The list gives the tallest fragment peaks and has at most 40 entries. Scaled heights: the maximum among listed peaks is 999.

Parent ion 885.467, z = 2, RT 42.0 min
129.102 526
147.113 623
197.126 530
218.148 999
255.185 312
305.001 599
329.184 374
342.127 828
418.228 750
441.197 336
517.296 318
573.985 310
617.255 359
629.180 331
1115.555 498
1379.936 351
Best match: VPEDTLNKVDAAVAEAK (0.90)
Modifications: none | Theoretical neutral mass: 1768.9207 Da | Intensity explained: 66% | Cleavages seen: 6 of 16 | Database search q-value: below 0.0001 | Source protein: Chaperone protein DnaK (dnaK, P9WMJ9) | Location: 536-552 | Species: Mycobacterium tuberculosis
What each peak is:
129.102 526 y1-H2O
147.113 623 y1
197.126 530 b2
218.148 999 y2
255.185 312 ?
305.001 599 ?
329.184 374 y3-H2O
342.127 828 internal PED
418.228 750 y4
441.197 336 b4
517.296 318 y5
573.985 310 ?
617.255 359 ?
629.180 331 ?
1115.555 498 ?
1379.936 351 ?

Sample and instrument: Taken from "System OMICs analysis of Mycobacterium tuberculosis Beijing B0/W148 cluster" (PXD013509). In terms of species, the sample is from Mycobacterium tuberculosis. Sample details: material: cells; medium: Middlebrook 7H9 with OADC; extract: whole-cell lysate, in-gel trypsin digest. Proteins were proteolysed with trypsin. The peptides were measured on Q Exactive.